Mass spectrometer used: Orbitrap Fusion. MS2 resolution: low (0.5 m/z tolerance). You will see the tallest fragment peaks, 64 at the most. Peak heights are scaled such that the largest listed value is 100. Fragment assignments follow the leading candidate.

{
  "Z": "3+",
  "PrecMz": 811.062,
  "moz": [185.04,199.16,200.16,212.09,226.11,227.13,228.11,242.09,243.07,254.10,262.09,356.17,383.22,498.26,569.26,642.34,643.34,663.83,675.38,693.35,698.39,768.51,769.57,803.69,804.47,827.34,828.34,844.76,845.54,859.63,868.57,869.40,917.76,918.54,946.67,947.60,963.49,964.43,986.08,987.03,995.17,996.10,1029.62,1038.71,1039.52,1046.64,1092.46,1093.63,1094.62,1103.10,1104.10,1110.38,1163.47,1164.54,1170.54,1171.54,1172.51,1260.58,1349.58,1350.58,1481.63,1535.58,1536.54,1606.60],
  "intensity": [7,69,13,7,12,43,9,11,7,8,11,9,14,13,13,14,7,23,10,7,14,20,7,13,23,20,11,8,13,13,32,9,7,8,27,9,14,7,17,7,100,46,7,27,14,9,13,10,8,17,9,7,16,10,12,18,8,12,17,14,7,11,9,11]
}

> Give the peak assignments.
185.04 = y(1) +R[Label:13C(6)15N(4)], 242.09 = y(2) +G, 498.26 = y(5) +GAQ, 569.26 = y(6) +A, 698.39 = y(7) +E, 827.34 = y(8) +E, 963.49 = y(9) +K[Label:13C(6)15N(2)], 1092.46 = y(10) +E, 1163.47 = y(11) +A, 1349.58 = y(13) +GE, 675.38 = y(13)(2+), 1535.58 = y(15) +GE, 768.51 = y(15)(2+), 1606.60 = y(16) +A, 803.69 = y(16)(2+), 868.57 = y(17)(2+) +E, 917.76 = y(18)(2+) +V, 946.67 = y(19)(2+) +G, 995.17 = y(20)(2+) +P, 663.83 = y(20)(3+), 1038.71 = y(21)(2+) +S, 1103.10 = y(22)(2+) +E, 227.13 = b(2) +LL, 356.17 = b(3) +E, 986.08 = y(20)-H2O(2+), 1029.62 = y(21)-H2O(2+), 199.16 = a(2), 828.34 = y(8) M+1, 964.43 = y(9) M+1, 1093.63 = y(10) M+1, 1164.54 = y(11) M+1, 1350.58 = y(13) M+1, 1536.54 = y(15) M+1

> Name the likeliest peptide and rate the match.
LLESPGVEAGEGEAEK[Label:13C(6)15N(2)]EEAGAQGR[Label:13C(6)15N(4)]
Confidence: very high, 99%

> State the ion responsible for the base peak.
m/z 995.17 corresponds to y(20)(2+), i.e. the last 20 residues (PGVEAGEGEAEKEEAGAQGR), charge 2+.

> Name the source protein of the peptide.
Phostensin (PPP1R18, Q6NYC8), residues 365 to 388.